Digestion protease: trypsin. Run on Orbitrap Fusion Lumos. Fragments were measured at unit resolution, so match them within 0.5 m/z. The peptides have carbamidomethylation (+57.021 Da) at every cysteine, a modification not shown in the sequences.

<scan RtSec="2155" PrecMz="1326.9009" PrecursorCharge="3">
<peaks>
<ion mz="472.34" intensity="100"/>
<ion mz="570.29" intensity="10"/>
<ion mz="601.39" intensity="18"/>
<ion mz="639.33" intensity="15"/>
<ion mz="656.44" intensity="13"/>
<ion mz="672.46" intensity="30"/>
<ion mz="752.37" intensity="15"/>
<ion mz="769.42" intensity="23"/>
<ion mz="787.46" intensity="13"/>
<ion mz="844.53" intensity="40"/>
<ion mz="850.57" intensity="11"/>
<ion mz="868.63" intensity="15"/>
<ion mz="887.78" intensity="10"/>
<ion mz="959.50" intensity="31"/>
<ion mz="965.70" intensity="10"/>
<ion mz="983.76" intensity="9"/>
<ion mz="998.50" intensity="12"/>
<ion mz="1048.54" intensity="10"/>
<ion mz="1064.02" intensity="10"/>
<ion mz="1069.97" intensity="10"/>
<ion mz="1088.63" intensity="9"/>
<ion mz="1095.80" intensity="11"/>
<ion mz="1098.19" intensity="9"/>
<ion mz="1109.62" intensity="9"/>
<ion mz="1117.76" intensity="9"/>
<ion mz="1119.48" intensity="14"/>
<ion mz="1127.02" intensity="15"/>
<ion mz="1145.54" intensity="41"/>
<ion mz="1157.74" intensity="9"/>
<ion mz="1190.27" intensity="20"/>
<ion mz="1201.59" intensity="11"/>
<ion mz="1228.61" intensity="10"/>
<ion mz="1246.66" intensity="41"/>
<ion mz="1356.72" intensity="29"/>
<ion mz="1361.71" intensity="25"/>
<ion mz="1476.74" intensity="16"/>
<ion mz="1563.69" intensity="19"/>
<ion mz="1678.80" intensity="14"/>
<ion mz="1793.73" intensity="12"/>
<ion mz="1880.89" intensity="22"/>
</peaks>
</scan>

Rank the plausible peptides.
QVALDEIVEEDDVAAGVESESDDSDDTGEDGDAEPTVR (0.99)

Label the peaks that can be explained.
472.34  y4
601.39  y5
672.46  y6
787.46  y7
844.53  y8
959.50  y9
1088.63  y10
1145.54  y11
1246.66  y12
1361.71  y13
1476.74  y14
1563.69  y15
1678.80  y16
1793.73  y17
1880.89  y18
656.44  b6
769.42  b7
868.63  b8
1356.72  b12
1228.61  y12-H2O
639.33  b6-NH3
850.57  b8-H2O
1109.62  b10-NH3

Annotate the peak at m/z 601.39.
At m/z 601.39 the ion is y5, which denotes the last 5 residues (EPTVR), charge 1+.

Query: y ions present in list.
y4, y5, y6, y7, y8, y9, y10, y11, y12, y13, y14, y15, y16, y17 and y18.